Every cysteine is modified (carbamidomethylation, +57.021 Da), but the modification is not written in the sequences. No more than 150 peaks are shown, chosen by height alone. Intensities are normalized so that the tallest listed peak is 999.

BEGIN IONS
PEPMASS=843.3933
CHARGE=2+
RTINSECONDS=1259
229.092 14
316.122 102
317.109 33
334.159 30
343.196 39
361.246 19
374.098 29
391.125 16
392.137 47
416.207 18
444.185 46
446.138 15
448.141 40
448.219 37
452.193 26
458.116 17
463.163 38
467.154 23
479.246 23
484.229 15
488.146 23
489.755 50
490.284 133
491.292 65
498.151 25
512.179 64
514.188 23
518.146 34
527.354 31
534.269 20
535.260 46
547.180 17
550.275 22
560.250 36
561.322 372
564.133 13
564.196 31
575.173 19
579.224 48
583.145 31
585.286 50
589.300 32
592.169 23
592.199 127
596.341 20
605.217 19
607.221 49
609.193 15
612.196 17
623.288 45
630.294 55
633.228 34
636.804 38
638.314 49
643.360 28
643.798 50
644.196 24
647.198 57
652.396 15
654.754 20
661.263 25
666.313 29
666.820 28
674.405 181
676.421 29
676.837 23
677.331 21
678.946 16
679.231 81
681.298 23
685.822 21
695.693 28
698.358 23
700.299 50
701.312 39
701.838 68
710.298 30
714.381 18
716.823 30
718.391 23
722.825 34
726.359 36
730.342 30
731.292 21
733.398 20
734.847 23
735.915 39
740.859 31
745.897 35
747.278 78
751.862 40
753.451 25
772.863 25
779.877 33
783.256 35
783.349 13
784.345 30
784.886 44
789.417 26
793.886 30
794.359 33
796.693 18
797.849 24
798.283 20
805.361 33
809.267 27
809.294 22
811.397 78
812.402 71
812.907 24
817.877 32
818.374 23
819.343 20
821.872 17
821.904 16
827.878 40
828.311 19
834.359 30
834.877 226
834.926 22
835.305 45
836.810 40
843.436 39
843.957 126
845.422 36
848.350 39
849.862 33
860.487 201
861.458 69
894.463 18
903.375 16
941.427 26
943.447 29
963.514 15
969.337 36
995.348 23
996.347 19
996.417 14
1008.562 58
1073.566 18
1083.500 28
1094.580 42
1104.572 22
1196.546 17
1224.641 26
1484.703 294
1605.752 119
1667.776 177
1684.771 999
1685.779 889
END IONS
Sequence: SNNM[Oxidation]ESFWLAETLK
Assignment confidence: 99%
Calculated mass: 1684.7767 Da; Precursor mass error: -2.7 ppm; Intensity explained: 36%; Bonds covered: 10 of 13; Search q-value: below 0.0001; Species: Saccharomyces cerevisiae
Identified fragments:
y3: 361.246
y4: 490.284
y5: 561.322
y6: 674.405
y7: 860.487
y9: 1094.580
y12: 1484.703
b3: 316.122
b4: 463.163
b5: 592.199
b6: 679.231
b5-NH3: 575.173
b7-NH3: 809.267
b8-NH3: 995.348
precursor-CH4SO^2: 811.397
precursor-NH3^2: 834.877
precursor: 1685.779
int. NM[Oxidation]E: 391.125
int. SFWL: 534.269
y4+i: 491.292
b8-NH3+i: 996.347

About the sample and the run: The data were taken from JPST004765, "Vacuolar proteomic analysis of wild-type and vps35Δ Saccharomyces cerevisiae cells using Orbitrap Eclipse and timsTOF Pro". The sample is from Saccharomyces cerevisiae. Recorded for this sample: strain: BY4741; material: isolated vacuoles; genotype: wild type; time: stationary phase. The enzyme used for digestion was trypsin.